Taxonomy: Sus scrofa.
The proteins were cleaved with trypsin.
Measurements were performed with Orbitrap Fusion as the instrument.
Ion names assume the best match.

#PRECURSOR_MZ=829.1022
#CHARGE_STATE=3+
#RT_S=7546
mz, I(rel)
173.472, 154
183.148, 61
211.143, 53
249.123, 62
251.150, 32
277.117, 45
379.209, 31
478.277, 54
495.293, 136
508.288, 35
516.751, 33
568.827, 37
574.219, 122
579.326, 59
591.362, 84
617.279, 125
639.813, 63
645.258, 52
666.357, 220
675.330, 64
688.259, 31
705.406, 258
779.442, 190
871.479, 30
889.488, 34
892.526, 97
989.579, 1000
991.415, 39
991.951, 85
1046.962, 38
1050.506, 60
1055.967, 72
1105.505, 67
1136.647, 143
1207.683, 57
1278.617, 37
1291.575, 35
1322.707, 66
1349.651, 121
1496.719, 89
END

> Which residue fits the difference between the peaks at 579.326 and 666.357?
Here the gap is 87.031, a match for serine (S) with its residue mass of 87.032.

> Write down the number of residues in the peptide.
22 residues.

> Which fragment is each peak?
183.15: PL-CO internal
211.14: PL internal
251.15: b2
379.21: b3
478.28: b4
495.29: y9^2
508.29: y4
516.75: b9-H2O^2
568.83: y10^2
574.22: PSC[Carboxymethyl]LD internal
579.33: y5
591.36: b5
639.81: b11^2
645.26: PSC[Carboxymethyl]LDA internal
666.36: y6
675.33: b12^2
705.41: b6
779.44: y7
871.48: b8-H2O
889.49: b8
892.53: y8
989.58: y9
1050.51: b9
1136.65: y10
1207.68: y11
1278.62: b11
1322.71: y12
1349.65: b12
1496.72: b13

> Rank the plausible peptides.
IHQVLNPSC[Carboxymethyl]LDAFPLLSAYVAR
P(correct): 0.99
Not ruled out: nothing close